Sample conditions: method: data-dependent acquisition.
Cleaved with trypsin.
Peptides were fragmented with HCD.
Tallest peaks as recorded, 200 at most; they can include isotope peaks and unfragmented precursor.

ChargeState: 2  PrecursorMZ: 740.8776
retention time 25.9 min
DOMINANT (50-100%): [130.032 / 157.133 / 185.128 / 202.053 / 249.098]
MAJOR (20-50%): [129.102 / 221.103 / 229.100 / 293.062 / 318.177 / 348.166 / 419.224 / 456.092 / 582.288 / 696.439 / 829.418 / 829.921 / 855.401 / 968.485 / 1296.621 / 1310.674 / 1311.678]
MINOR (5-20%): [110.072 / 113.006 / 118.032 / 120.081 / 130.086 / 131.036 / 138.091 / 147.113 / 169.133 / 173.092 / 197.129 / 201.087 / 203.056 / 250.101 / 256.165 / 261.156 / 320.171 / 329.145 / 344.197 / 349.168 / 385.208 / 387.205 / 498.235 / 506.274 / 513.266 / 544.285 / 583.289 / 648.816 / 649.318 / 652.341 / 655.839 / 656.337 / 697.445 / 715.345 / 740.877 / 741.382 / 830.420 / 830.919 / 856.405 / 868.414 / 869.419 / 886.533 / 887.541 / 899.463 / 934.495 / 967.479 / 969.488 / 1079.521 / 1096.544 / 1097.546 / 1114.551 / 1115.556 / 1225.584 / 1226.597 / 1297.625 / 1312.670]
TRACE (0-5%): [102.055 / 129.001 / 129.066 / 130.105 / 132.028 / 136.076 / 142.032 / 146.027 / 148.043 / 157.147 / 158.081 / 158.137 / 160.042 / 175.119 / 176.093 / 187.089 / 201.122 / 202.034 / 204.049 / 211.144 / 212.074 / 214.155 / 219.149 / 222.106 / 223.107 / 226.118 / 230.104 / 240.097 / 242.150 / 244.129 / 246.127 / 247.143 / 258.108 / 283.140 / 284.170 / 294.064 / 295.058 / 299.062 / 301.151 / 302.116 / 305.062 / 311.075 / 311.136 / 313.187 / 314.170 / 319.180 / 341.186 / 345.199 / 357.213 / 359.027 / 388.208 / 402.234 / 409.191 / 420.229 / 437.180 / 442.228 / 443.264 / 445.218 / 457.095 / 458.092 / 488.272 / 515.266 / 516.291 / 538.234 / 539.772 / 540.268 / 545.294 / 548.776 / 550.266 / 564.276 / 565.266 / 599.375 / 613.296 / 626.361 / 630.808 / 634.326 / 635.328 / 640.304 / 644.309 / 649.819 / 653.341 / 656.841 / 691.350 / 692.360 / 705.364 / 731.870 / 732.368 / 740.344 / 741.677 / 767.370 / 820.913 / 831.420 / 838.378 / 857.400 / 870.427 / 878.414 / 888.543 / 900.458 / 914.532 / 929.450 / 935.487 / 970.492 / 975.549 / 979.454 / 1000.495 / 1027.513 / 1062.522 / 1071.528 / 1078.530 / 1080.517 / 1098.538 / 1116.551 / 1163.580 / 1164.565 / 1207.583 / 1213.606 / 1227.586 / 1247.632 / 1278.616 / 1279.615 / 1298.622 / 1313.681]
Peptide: no reliable match
Measured neutral mass: 1479.741 Da